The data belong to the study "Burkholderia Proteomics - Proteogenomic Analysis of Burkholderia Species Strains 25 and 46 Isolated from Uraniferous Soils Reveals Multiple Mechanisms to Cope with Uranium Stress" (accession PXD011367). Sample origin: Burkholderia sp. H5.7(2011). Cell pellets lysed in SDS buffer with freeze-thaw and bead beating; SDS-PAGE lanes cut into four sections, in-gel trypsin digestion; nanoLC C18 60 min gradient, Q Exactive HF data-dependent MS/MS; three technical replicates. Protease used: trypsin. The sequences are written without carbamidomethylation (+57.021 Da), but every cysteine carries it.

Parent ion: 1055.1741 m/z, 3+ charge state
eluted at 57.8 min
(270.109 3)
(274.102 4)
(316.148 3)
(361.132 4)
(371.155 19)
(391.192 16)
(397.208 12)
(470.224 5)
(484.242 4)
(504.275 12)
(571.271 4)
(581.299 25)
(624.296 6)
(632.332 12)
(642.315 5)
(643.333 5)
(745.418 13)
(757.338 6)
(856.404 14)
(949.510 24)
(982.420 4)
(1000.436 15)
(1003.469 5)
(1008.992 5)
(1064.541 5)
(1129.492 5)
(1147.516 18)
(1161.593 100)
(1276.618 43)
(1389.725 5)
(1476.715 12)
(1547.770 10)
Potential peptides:
#1 GDASPLSDGWFPTGDVATIDPDGFLQITDR (confidence 0.90)
Modifications: none; Formula: C140H207N35O49; Theoretical neutral mass: 3162.4782 Da; Precursor mass error: +7.0 ppm; Bonds covered: 9 of 29; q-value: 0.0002
Assignments: 1161.593 [y10]; 1276.618 [y11]; 581.299 [y10++]; 949.510 [y8]; 371.155 [int DASP]; 391.192 [y3]; 745.418 [y6]; 504.275 [y4]; 632.332 [y5]; 1064.541 [y9]; 1389.725 [y12]; 470.224 [int PLSDG]; 274.102 [int DAS]; 316.148 [int LSD]; 270.109 [int PDG]